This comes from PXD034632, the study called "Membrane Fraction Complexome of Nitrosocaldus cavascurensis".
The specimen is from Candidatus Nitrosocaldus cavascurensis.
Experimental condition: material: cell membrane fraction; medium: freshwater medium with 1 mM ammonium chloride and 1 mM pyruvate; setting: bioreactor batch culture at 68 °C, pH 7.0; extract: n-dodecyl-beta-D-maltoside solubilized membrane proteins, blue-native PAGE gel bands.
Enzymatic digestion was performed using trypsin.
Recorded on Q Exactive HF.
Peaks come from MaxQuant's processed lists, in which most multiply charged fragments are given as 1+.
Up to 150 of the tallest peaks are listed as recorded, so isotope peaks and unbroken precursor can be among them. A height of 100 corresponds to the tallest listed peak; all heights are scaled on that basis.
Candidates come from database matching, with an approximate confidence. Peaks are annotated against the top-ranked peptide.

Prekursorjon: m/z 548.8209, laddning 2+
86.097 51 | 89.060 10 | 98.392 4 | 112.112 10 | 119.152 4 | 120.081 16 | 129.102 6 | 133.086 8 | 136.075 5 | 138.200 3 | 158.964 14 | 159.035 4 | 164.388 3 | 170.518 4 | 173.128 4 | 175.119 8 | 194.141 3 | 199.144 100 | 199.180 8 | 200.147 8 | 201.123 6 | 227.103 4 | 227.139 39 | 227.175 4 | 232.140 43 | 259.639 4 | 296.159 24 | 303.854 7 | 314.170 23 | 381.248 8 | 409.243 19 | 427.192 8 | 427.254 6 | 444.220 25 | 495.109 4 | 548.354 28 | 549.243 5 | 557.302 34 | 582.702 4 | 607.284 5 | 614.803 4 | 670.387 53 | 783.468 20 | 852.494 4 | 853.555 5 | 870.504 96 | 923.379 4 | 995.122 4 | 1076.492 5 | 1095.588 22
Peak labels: 175.119 y1 | 232.140 y2 | 444.220 y4 | 557.302 y5 | 670.387 y6 | 783.468 y7 | 870.504 y8 | 227.139 b2 | 314.170 b3 | 427.254 b4 | 427.192 y4-NH3 | 852.494 y8-H2O | 296.159 b3-H2O | 409.243 b4-H2O | 199.144 a2 | 173.128 internal-LS-CO | 199.180 internal-II-CO | 201.123 internal-LS | 227.175 internal-II | 86.097 Imm-L/I | 200.147 a2 M+1
Putative peptide: (+26.02)-SLSIILPDGR - likely, 70%; or none of these - unlikely, 30%
Neutral mass: 1095.627 Da